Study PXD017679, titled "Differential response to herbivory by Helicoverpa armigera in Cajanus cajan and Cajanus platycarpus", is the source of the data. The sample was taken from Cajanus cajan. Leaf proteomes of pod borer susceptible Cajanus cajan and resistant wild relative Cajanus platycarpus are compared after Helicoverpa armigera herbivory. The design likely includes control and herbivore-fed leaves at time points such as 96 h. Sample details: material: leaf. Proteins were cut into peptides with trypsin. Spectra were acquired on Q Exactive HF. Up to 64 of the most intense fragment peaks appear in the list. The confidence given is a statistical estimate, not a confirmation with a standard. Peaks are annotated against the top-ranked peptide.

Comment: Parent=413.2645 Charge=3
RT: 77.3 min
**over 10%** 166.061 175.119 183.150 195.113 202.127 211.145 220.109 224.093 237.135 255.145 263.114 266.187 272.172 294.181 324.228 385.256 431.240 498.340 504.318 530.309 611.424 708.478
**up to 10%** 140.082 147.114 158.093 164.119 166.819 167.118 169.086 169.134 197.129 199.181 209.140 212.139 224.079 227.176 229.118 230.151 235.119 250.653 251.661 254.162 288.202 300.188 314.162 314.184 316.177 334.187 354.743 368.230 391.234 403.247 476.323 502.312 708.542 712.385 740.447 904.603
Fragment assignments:
- y4, 498.340
- PPV internal, 294.181
- y5, 611.424
- y6, 708.478
- b5, 530.309
- y2-NH3, 255.145
- y2, 272.172
- y3, 385.256
- y1, 175.119
- PL-CO internal, 183.150
- b2, 237.135
- b4, 431.240
- PL internal, 211.145
- PPVPL internal, 504.318
- PP internal, 195.113
- PLL internal, 324.228
- b3, 334.187
- y1-NH3, 158.093
- y6++, 354.743
- a2, 209.140
- b7, 740.447
- PV-CO internal, 169.134
- a5, 502.312
- y8, 904.603
- b6++, 314.184
- a4, 403.247
- LL internal, 227.176
- y3-NH3, 368.230
- b3-H2O, 316.177
- PP-CO internal, 167.118
- LL-CO internal, 199.181
- y2-H2O, 254.162
- PV internal, 197.129
- HP internal, 235.119
- PPVP internal, 391.234
ID: VHPPVPLLLPR (99%)
PTMs: none; Elemental formula: C60H100N16O12; Monoisotopic mass: 1236.7707 Da; Error: +0.8 ppm; Bonds covered: 9 of 10; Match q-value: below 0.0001